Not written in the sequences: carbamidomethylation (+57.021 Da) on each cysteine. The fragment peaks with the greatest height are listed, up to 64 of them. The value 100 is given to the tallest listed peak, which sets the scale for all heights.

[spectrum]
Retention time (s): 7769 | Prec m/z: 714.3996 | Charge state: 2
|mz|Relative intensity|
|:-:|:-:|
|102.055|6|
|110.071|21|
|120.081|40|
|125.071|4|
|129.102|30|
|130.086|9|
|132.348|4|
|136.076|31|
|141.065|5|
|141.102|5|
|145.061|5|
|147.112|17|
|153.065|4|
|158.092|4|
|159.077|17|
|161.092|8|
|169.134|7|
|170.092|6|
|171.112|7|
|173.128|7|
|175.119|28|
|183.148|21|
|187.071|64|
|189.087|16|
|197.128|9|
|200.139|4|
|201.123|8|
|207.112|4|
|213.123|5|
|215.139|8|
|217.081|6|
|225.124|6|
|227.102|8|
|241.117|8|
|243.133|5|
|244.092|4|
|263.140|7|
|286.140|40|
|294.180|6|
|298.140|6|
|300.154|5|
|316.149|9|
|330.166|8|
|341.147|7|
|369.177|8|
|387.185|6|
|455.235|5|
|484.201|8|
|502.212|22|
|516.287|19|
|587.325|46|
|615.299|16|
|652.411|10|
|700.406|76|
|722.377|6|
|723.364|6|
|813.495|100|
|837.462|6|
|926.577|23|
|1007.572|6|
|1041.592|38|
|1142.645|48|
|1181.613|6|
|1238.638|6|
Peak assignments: {"175.12": "y1 +R", "516.29": "y4 +NNL", "587.33": "y5 +A", "700.41": "y6 +I", "813.50": "y7 +I", "926.58": "y8 +I", "1041.59": "y9 +D", "1142.65": "y10 +T", "187.07": "b2 +DA", "286.14": "b3 +V", "387.19": "b4 +T", "502.21": "b5 +D", "615.30": "b6 +I", "158.09": "y1-17", "369.18": "b4-18", "484.20": "b5-18", "159.08": "a2", "171.11": "internal-AV", "173.13": "internal-VT-28", "189.09": "internal-TD-28", "201.12": "internal-VT", "217.08": "internal-TD", "298.14": "internal-VTD-18", "316.15": "internal-VTD", "330.17": "internal-TDI"}
First choice: DAVTDIIIANNLR (99%)
Modifications: none
Molecular formula: C61H106N18O21
Calculated mass: 1426.7780 Da
Explained intensity: 64%
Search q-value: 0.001
Protein match: Guanine nucleotide-binding protein G(o) subunit alpha (Gnao1, P18872)
Protein positions: 337-349
Neutral mass: 1426.785 Da
Termini: one end was not made by the enzyme

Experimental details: The sample was sourced from Mus musculus. Conditions of this sample: material: whole brain lysate immunoprecipitate; treatment: anti-Gαo IP, GTPγS; dose: 100 µM nucleotide; extract: gel plug in-gel tryptic digest. The protease here was trypsin. The instrument was Q Exactive Plus, and the fragmentation method was HCD.